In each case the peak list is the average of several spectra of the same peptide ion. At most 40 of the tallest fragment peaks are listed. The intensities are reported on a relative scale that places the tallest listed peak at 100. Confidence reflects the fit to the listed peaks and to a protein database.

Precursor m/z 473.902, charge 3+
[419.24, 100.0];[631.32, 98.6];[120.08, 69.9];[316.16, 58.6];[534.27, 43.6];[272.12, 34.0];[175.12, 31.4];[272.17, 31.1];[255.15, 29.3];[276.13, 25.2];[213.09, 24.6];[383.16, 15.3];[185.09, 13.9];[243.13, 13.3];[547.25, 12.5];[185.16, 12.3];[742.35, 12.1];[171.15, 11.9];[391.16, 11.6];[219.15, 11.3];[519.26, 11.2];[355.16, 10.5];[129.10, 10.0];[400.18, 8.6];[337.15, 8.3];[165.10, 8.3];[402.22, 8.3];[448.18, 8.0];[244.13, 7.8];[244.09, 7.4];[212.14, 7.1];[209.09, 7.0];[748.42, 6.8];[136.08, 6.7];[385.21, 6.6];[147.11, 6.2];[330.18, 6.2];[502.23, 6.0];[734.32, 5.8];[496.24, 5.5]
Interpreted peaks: 175.12 is y1 +R | 272.17 is y2 +P | 419.24 is y3 +F | 534.27 is y4 +D | 631.32 is y5 +P | 316.16 is y5++ | 276.13 is b2 +FQ | 391.16 is b3 +D | 448.18 is b4 +G | 547.25 is b5 +V | 255.15 is y2-NH3 | 402.22 is y3-NH3 | 742.35 is y6-H2O | 519.26 is a5 | 185.09 is internal PD-CO | 213.09 is internal PD | 243.13 is internal LE | 244.09 is internal QD | 272.12 is internal DGV | 385.21 is internal DGVL | 400.18 is internal QDGV | 120.08 is F immonium
Candidate sequences:
  FQDGVLEPDFPR (99%)
Mods: none
Order not shown by the fragments: F1-Q2, L6-E7

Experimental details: The sample derives from Escherichia coli. The fragmentation method was HCD.